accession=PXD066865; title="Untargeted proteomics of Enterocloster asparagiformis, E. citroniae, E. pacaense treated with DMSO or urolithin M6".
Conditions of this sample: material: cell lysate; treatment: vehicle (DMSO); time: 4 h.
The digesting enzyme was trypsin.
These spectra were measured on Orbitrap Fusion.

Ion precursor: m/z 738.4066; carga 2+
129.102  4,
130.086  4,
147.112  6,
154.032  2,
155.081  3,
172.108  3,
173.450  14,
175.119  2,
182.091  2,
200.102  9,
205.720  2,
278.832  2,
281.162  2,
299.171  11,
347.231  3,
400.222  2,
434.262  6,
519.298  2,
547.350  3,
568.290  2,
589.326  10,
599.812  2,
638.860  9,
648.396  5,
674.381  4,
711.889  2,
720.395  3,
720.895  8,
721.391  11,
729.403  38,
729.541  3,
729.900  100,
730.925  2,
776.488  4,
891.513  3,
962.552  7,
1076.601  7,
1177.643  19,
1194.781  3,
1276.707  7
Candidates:
  QAVTNADKTISSIK (secure, 99%)
Bonds covered: 12 of 13 | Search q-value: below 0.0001 | Precursor neutral mass: 1474.799 Da
Peak labels:
* 147.112 = y1 +K
* 347.231 = y3 +SI
* 434.262 = y4 +S
* 547.350 = y5 +I
* 648.396 = y6 +T
* 776.488 = y7 +K
* 891.513 = y8 +D
* 962.552 = y9 +A
* 1076.601 = y10 +N
* 1177.643 = y11 +T
* 589.326 = y11(2+)
* 1276.707 = y12 +V
* 638.860 = y12(2+)
* 674.381 = y13(2+) +A
* 200.102 = b2 +QA
* 299.171 = b3 +V
* 400.222 = b4 +T
* 129.102 = y1-H2O
* 130.086 = y1-NH3
* 182.091 = b2-H2O
* 281.162 = b3-H2O
* 599.812 = b12-H2O(2+)
* 172.108 = a2
* 729.403 = parent-H2O(2+)
* 729.900 = parent-NH3(2+)